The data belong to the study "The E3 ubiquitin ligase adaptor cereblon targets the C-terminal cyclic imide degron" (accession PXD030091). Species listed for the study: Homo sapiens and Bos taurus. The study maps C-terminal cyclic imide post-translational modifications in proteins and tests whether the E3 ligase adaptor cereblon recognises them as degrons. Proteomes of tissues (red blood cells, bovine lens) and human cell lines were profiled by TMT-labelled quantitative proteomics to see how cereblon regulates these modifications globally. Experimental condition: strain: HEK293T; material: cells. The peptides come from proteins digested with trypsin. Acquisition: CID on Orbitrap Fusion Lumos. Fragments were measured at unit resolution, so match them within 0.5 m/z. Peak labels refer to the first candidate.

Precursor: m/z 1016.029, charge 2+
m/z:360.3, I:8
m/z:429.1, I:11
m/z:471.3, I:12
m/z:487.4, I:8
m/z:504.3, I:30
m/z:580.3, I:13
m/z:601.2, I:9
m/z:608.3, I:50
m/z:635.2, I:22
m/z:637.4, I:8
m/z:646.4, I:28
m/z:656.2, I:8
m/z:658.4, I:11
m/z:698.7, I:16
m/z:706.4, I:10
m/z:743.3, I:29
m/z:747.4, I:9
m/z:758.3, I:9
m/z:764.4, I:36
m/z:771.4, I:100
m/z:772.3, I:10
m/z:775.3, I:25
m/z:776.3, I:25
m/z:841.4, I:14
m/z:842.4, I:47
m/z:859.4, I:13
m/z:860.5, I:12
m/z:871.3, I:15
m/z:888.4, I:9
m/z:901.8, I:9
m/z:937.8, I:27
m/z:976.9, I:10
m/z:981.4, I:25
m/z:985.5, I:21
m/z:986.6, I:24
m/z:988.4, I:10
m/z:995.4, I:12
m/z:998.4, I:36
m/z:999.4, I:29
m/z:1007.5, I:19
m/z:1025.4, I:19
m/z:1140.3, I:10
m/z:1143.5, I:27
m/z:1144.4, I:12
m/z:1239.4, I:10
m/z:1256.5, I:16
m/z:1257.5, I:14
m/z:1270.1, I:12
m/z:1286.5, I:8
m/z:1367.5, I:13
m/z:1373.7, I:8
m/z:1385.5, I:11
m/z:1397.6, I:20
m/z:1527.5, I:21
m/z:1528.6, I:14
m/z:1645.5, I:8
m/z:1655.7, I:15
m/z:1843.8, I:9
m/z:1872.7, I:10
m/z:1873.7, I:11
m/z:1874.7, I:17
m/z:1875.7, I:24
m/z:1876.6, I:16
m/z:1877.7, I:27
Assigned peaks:
764.4  y4
504.3  y2
646.4  b3
1143.5  y7
775.3  b4
635.2  y3
1527.5  b10
1025.4  b6
1256.5  y8
871.3  b5-NH3
1655.7  b11
1257.5  y8 M+1
1528.6  b10 M+1
1144.4  y7 M+1
1385.5  y9
988.4  y6-H2O
747.4  a4 or y4-NH3
758.3  b4-NH3
888.4  b5
1645.5  y11
Candidate: [TMT6plex]-RMEELHNQEMQK[TMT6plex]
Confidence in the match: 99%
Modified residues: a TMT 6/10/11-plex tag on the N-terminus and a TMT 6/10/11-plex tag on K12; Elemental formula: C79[13C]8H145N23[15N]2O26S2; Calculated monoisotopic mass: 2030.0443 Da; Share of listed intensity explained: 30%; Cleavages seen: 9 of 11; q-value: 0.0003; Order not shown by the fragments: M2-E3, N7-Q8